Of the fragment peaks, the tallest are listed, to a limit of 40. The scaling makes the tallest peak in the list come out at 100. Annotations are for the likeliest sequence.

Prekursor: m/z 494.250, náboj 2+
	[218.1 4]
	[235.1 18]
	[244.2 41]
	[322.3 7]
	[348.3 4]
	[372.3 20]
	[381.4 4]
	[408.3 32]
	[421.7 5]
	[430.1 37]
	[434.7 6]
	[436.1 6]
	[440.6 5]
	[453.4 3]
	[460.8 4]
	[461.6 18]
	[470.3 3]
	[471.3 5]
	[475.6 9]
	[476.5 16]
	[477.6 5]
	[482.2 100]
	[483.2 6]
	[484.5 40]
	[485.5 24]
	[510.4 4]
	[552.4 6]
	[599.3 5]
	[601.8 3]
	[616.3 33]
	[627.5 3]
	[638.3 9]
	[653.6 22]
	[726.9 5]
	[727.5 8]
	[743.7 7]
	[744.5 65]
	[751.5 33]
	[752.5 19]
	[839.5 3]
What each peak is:
  244.2 y2
  372.3 y3
  616.3 b6
  744.5 b7
  727.5 b7-NH3
ID: VAM(ox)ANIQPQ [98%]
Modified residues: oxidation on M3 | Molecular formula: C41H70N12O14S | Calculated mass: 986.4855 Da | Explained intensity: 26% | Cleavages seen: 2 of 8 | Source protein: Vinculin (VCL, P18206) | Position in protein: 739-747 | Protein's organism: Homo sapiens | Observed mass: 986.485 Da

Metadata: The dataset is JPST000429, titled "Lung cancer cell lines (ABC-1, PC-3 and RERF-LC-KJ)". The sample was sourced from Homo sapiens. Conditions of this sample: strain: PC-3; material: cells; health: lung adenocarcinoma. Enzyme: trypsin. Instrument: LTQ Orbitrap, CID. The fragment scans are low resolution (about ±0.5 m/z).